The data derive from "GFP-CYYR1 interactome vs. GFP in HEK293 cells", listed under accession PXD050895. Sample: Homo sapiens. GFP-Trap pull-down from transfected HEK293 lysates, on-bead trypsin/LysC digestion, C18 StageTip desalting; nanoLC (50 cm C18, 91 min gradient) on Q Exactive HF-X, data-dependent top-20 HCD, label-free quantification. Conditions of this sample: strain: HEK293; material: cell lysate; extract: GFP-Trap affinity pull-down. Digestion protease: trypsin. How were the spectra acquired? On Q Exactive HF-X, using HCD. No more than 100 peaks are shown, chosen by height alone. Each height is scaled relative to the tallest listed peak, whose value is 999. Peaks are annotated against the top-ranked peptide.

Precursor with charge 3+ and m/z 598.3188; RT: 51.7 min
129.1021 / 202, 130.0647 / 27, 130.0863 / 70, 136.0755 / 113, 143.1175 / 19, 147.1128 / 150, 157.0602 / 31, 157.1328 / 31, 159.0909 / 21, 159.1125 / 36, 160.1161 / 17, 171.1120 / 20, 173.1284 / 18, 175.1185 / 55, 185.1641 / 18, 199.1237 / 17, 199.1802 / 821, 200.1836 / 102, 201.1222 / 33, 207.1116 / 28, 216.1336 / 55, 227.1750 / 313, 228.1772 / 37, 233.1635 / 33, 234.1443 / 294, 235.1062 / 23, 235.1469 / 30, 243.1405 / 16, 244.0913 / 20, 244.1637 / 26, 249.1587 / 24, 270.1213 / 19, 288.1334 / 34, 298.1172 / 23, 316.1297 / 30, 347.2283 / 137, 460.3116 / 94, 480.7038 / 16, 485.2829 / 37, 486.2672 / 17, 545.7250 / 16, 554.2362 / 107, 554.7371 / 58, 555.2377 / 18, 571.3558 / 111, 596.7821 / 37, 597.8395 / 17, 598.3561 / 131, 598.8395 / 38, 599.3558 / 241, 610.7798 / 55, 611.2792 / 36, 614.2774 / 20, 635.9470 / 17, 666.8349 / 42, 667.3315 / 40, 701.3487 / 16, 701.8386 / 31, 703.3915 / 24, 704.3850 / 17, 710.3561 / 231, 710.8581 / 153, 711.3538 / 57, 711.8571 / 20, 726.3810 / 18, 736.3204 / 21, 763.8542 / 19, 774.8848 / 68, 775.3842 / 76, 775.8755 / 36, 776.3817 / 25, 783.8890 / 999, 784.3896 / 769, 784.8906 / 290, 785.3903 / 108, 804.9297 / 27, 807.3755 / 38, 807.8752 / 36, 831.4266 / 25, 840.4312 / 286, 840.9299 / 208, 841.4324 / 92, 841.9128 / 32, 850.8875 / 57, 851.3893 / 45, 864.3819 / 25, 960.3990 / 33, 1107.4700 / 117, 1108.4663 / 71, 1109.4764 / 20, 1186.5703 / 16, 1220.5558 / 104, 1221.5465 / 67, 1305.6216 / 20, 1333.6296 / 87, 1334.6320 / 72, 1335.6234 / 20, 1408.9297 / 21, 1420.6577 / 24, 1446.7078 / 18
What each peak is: 147.1128 = y1, 234.1443 = y2, 347.2283 = y3, 460.3116 = y4, 703.3915 = y6, 666.8349 = y11++, 710.3561 = y12++, 783.8890 = y13++, 840.4312 = y14++, 227.1750 = b2, 1333.6296 = b11, 1446.7078 = b12, 129.1021 = y1-H2O, 130.0863 = y1-NH3, 216.1336 = y2-H2O, 701.3487 = y12-H2O++, 701.8386 = y12-NH3++, 774.8848 = y13-H2O++, 831.4266 = y14-H2O++, 199.1802 = a2, 173.1284 = int(LS-CO), 201.1222 = int(LS), 207.1116 = int(FS-CO), 235.1062 = int(FS), 244.0913 = int(QD), 200.1836 = a2 isotope, 228.1772 = b2 isotope, 235.1469 = y2 isotope, 667.3315 = y11++ isotope, 710.8581 = y12++ isotope, 711.3538 = y12++ 2nd isotope, 711.8571 = y12++ 3rd isotope, 775.3842 = y13-H2O++ isotope, 784.3896 = y13++ isotope, 784.8906 = y13++ 2nd isotope, 785.3903 = y13++ 3rd isotope, 840.9299 = y14++ isotope, 841.4324 = y14++ 2nd isotope, 1334.6320 = b11 isotope
Sequence: ILFSSREEQQDILSK
Confidence: confident, 99%
Modifications: none; Formula: C78H129N21O27; Calculated mass: 1791.9367 Da; Error: -1.2 ppm; Protein's organism: Homo sapiens; Precursor neutral mass: 1791.935 Da; Residues the ladder does not order: S5-Q9, Q10-D11